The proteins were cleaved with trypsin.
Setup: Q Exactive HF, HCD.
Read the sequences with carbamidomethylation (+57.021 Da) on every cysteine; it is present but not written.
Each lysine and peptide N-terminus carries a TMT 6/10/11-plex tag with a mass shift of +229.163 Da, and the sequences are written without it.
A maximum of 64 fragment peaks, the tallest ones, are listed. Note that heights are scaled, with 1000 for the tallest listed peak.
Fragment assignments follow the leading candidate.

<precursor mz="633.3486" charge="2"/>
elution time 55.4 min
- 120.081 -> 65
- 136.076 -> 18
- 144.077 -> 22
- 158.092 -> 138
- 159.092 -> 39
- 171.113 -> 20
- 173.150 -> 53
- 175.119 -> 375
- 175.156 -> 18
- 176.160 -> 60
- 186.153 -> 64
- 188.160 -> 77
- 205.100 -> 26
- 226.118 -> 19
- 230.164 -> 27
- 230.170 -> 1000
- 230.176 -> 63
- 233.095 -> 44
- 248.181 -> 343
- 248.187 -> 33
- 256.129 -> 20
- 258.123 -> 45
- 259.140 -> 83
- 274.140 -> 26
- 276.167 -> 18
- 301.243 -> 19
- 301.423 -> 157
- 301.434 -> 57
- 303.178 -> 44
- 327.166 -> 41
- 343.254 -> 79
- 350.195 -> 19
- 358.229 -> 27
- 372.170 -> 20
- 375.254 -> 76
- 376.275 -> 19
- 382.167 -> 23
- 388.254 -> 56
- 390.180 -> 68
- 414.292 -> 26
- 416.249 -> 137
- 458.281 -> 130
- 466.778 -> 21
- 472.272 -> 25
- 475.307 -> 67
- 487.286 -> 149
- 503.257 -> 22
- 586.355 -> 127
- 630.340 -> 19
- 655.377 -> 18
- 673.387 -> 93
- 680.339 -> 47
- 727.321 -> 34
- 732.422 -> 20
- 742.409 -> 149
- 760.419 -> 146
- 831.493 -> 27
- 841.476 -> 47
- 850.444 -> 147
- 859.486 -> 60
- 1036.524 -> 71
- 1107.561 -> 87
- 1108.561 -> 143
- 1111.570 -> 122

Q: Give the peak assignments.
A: intact tag (230.170), y1 (175.119), b2 (487.286), b5-H2O (742.409), y8 (850.444), b5 (760.419), y1-NH3 (158.092), b1 (416.249), b3 (586.355), b4 (673.387), y2-NH3 (259.140), y3-NH3 (390.180), b6 (859.486), a1 (388.254), y6 (680.339), b6-H2O (841.476), immonium W (159.092), a6 (831.493), int(VSS) (274.140), int(VSS-H2O) (256.129), a5 (732.422), y2 (276.167), b4-H2O (655.377)

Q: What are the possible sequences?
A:
- WAVSSVMTR: 0.99